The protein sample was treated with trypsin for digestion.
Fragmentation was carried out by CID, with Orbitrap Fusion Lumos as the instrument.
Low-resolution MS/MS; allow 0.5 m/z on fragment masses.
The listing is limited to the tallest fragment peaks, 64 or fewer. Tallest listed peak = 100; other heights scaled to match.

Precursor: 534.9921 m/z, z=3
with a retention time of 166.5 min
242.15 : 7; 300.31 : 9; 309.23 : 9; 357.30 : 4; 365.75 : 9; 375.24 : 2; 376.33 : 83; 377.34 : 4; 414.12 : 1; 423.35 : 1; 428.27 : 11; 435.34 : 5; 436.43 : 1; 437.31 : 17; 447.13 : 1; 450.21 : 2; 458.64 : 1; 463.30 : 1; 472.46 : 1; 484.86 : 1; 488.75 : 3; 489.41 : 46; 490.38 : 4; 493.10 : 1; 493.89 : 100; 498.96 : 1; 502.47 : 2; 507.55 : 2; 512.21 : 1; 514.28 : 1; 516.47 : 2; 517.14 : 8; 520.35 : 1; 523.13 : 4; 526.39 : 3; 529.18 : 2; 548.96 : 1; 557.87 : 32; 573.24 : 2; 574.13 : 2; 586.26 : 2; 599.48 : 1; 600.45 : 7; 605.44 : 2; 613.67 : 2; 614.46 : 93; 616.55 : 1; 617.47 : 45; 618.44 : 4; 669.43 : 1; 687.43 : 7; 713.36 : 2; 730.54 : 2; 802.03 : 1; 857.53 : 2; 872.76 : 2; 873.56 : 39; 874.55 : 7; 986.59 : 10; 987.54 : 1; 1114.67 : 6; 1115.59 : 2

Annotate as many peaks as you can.
376.33 -> y1, 489.41 -> y2, 617.47 -> y3, 309.23 -> y3^2, 730.54 -> y4, 365.75 -> y4^2, 687.43 -> b5, 873.56 -> b6, 437.31 -> b6^2, 986.59 -> b7, 493.89 -> b7^2, 1114.67 -> b8, 557.87 -> b8^2, 614.46 -> b9^2, 600.45 -> y3-NH3, 428.27 -> b6-H2O^2, 529.18 -> parent-H2O^3, 377.34 -> y1 M+1, 490.38 -> y2 M+1, 618.44 -> y3 M+1, 874.55 -> b6 M+1, 987.54 -> b7 M+1, 1115.59 -> b8 M+1

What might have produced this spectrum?
[TMT6plex]-ALGDTWLQIK[TMT6plex]
Estimated confidence: 0.99